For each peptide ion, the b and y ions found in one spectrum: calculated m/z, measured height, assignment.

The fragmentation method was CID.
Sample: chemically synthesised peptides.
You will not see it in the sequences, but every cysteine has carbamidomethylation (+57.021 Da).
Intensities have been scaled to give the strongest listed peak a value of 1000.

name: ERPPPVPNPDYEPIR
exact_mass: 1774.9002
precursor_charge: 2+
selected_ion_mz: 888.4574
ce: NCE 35
moz: [286.151,288.203,383.204,385.256,387.219,444.240,445.224,480.257,502.246,514.298,550.772,577.309,600.306,648.833,676.378,677.362,696.333,697.359,744.859,745.886,773.430,792.389,801.402,823.936,984.526,1003.484,1099.553,1100.537,1199.605,1262.616,1296.658,1391.659,1393.711,1488.712,1490.764,1601.796]
relInt: [66,4,12,200,8,6,2,2,15,18,23,6,15,36,46,1000,6,87,12,149,19,19,10,344,15,8,629,566,8,21,52,150,64,3,331,30]
ann: ["b2","y2","b3","y3","b7++","b8++","y7++","b4","y8++","y4","y9++","b5","y10++","y11++","b6","y5","b12++","y12++","b13++","y13++","b7","y6","b14++","y14++","b9","y8","b10","y9","y10","b11","y11","b12","y12","b13","y13","b14"]

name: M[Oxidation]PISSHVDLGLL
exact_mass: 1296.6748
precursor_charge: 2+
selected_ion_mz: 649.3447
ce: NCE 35
moz: [245.095,245.186,302.207,335.155,358.180,384.689,415.292,427.243,442.203,445.212,470.759,498.745,527.255,527.301,530.318,532.244,575.827,583.797,629.387,669.302,766.446,768.371,853.478,883.398,940.510,996.482,1053.503,1053.594,1150.647,1166.587]
relInt: [46,46,27,1,39,5,35,8,55,9,3,79,1000,1000,20,5,30,949,13,15,6,54,17,68,63,133,310,310,9,42]
ann: ["b2","y2","y3","b6++","b3","b7++","y4","y8++","b8++","b4","y9++","b9++","b10++","y10++","y5","b5","y11++","b11++","y6","b6","y7","b7","y8","b8","y9","b9","b10","y10","y11","b11"]

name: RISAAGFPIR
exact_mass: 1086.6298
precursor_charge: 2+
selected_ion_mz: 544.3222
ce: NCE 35
moz: [175.119,250.153,270.192,288.203,295.176,352.198,357.224,366.214,385.256,400.724,428.262,457.266,466.272,499.299,532.324,556.320,589.346,660.383,703.389,731.420,800.441,818.452,913.525,931.536]
relInt: [351,1,30,26,1,47,24,2,142,86,35,8,12,86,59,169,105,104,1000,93,51,411,550,414]
ann: ["y1","b5++","b2","y2","y5++","b7++","b3","y7++","y3","b8++","b4","b9++","y9++","b5","y4","b6","y5","y6","b7","y7","b8","y8","b9","y9"]

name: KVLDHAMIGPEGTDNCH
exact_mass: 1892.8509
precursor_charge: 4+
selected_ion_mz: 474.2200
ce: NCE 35
moz: [156.077,171.131,215.579,222.131,228.171,273.092,297.174,303.506,316.107,322.513,323.616,332.692,341.255,352.127,354.864,397.878,398.213,416.885,430.150,450.568,454.755,456.282,465.175,480.199,483.265,488.910,493.685,526.924,531.792,545.177,550.227,556.236,580.268,589.259,593.341,596.313,624.824,646.225,651.266,664.378,675.348,703.246,732.861,777.309,795.418,832.289,883.385,908.502,929.342,965.524,986.363,1062.576]
relInt: [59,3,6,2,7,11,31,13,10,5,31,48,15,60,16,126,126,54,49,99,56,152,1000,11,166,38,4,24,51,79,57,5,20,42,35,162,36,293,12,10,18,21,4,3,4,1,1,3,1,2,1,1]
ann: ["y1","b3++","y3++","b6+++","b2","y4++","b5++","b8+++","y2","b9+++","y5++","b6++","b3","y6++","b10+++","b11+++","b7++","b12+++","y3","b13+++","b8++","b4","y8++","y13+++","b9++","b14+++","y9++","b15+++","b10++","y4","y10++","y15+++","b16+++","y16+++","b5","b11++","b12++","y5","y12++","b6","b13++","y6","b14++","y14++","b7","y7","y16++","b8","y8","b9","y9","b10"]

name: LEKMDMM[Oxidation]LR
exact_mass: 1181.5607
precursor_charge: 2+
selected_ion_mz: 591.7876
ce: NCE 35
moz: [175.119,243.134,288.203,309.152,341.157,371.229,406.677,435.238,448.190,470.724,502.269,535.246,566.279,617.296,681.306,748.337,812.346,895.372,940.441,1008.456,1069.484]
relInt: [20,52,49,2,7,58,11,37,24,1000,181,190,182,141,318,96,529,41,166,34,6]
ann: ["y1","b2","y2","b5++","y5++","b3","y6++","y3","b7++","y7++","b4","y8++","y4","b5","y5","b6","y6","b7","y7","b8","y8"]